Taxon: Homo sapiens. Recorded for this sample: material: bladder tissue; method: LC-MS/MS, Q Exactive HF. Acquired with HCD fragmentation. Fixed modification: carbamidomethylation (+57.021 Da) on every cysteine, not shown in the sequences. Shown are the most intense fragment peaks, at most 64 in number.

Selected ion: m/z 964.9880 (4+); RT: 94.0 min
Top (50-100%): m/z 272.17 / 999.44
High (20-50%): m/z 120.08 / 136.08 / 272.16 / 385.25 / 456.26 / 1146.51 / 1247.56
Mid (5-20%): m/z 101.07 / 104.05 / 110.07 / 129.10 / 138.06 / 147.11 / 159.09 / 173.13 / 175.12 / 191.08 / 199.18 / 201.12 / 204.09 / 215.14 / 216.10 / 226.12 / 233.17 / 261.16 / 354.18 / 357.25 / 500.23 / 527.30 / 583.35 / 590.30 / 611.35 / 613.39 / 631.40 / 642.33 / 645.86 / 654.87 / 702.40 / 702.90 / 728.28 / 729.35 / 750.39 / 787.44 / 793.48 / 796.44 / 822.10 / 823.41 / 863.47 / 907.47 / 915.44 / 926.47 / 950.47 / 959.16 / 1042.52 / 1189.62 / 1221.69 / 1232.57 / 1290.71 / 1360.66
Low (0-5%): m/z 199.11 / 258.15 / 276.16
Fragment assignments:
m/z 175.12: y_1 +R
m/z 272.17: y_2 +P
m/z 999.44: y_8
m/z 500.23: y_8++
m/z 1146.51: y_9 +F
m/z 1247.56: y_10 +T
m/z 1360.66: y_11 +I
m/z 272.16: b_3 +TGL
m/z 385.25: b_4 +L
m/z 583.35: b_6 +PT
m/z 793.48: b_8 +PI
m/z 1221.69: b_12
m/z 1290.71: b_13-H2O
m/z 357.25: a_4
m/z 173.13: int(SL-CO)
m/z 199.11: int(PT)
m/z 201.12: int(SL)
m/z 215.14: int(IT)
m/z 216.10: int(GTG)
m/z 728.28: int(PEEQED)
m/z 101.07: imm Q
m/z 120.08: imm F
Top hit: TGLLPTPITQQASLTSLAQGTGTTSAITFPEEQEDPR
ID confidence: very likely, 90%
Modified residues: none; Theoretical neutral mass: 3855.9378 Da; Mass error: -3.9 ppm; Share of listed intensity explained: 56%; Residues whose order the peaks leave open: T1-L3, P5-T6, P7-I8, T9-A12, S13-A26, P30-D35